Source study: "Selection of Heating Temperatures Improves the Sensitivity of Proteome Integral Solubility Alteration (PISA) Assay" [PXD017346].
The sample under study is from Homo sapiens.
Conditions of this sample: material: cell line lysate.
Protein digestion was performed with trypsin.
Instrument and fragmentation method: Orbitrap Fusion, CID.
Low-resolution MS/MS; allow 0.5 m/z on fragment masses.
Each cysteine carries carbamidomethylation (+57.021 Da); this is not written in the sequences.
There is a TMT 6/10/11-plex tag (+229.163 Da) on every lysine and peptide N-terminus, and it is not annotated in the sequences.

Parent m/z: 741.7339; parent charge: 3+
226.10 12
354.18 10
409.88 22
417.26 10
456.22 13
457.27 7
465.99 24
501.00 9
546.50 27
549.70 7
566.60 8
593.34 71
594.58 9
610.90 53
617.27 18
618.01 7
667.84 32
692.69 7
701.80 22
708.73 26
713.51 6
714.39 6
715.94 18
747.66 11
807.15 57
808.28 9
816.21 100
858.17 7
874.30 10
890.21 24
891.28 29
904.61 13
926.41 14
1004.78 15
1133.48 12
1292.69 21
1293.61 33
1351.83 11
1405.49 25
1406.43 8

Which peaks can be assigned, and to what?
y3 +LER 417.26, y5 +EA 617.27, y7 +CI 890.21, y9++ +EL 566.60, y10 +C 1292.69, y11 +L 1405.49, y13++ +PQ 816.21, b2 +LI 456.22, b3 +H 593.34, b5++ +PQ 409.88, b7++ +LC 546.50, b8++ +E 610.90, b9++ +L 667.84, b10++ +C 747.66, y11 M+1 1406.43

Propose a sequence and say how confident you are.
LIHPQLCELCIEALER
Est. probability: 0.99
Could also be: nothing close

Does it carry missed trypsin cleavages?
Zero missed sites.

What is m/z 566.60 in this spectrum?
m/z 566.60, ion y9++, the last 9 residues (ELCIEALER), charge 2+.

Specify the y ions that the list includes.
y3, y5, y7, y9, y10, y11 and y13.

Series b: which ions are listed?
b2, b3, b5, b7, b8, b9 and b10.